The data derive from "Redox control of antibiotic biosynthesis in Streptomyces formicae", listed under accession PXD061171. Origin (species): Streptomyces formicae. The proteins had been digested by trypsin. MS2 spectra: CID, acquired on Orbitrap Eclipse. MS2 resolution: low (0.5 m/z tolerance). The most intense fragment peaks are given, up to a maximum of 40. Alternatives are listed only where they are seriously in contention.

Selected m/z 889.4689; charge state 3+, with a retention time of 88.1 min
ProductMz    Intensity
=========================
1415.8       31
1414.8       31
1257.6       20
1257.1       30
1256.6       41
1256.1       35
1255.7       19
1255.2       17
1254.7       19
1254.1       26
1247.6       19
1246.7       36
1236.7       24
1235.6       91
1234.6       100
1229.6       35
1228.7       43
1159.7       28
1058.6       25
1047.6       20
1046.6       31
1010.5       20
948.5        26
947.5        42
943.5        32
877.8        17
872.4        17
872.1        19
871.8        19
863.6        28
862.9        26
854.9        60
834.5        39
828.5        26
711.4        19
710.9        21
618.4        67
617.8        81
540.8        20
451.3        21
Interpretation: (+304.21)-VEDGELVLSWPGHDEFTK(+304.21)
ID confidence: firm
Mods: a TMTpro tag on the N-terminus and a TMTpro tag on K18 | Formula: C109[13C]14H186N24[15N]4O37 | Bond coverage: 11 of 17 | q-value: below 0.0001 | Stretches of unproven order: V1-D3, G4-E5, P11-G12, E15-T17
Fragment matches: 1234.6 -> y8; 1235.6 -> y8 iso1; 617.8 -> y8++; 1228.7 -> b9-H2O; 947.5 -> b6; 834.5 -> b5; 1246.7 -> b9; 1229.6 -> b9-H2O iso1; 943.5 -> y5; 1046.6 -> b7; 1414.8 -> b10-H2O; 1415.8 -> b10-H2O iso1; 1159.7 -> b8; 862.9 -> b13++; 828.5 -> y4; 948.5 -> b6 iso1; 451.3 -> y1; 710.9 -> y9++; 1010.5 -> y15++; 1047.6 -> b7 iso1; 540.8 -> y6++; 1247.6 -> b9 iso1